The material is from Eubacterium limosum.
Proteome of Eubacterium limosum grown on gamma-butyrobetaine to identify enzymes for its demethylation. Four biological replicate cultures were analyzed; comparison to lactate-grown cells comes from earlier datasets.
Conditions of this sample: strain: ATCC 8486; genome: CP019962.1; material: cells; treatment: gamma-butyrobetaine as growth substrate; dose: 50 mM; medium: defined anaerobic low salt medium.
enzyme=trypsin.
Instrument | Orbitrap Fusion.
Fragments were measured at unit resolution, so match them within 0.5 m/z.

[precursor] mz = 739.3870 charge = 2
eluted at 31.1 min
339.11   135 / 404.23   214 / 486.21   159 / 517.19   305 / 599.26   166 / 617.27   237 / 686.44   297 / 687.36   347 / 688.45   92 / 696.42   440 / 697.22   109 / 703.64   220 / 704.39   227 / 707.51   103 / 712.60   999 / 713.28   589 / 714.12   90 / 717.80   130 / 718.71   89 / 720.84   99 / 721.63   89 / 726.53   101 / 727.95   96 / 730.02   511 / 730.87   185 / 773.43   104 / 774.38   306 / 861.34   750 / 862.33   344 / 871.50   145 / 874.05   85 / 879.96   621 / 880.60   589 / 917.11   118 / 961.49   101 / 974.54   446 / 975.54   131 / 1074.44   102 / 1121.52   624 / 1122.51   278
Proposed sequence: EAGVFISSGIINDR
Certainty: 99%
Molecular formula: C64H104N18O22
Explained intensity: 52%
Backbone bonds with an ion: 7 of 13
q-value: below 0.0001
From protein: Ribosomal protein L11 methyltransferase (prmA, A0AAC9QV57)
Protein positions: 268-281
Precursor neutral mass: 1476.759 Da
Annotation:
- 404.23: y3
- 517.19: y4
- 687.36: y6
- 774.38: y7
- 861.34: y8
- 974.54: y9
- 1121.52: y10
- 617.27: b6
- 704.39: b7
- 961.49: b10
- 1074.44: b11
- 339.11: b4-18
- 486.21: b5-18
- 599.26: b6-18
- 773.43: b8-18
- 730.02: precursor-18^2
- 688.45: y6 M+1
- 862.33: y8 M+1
- 975.54: y9 M+1
- 1122.51: y10 M+1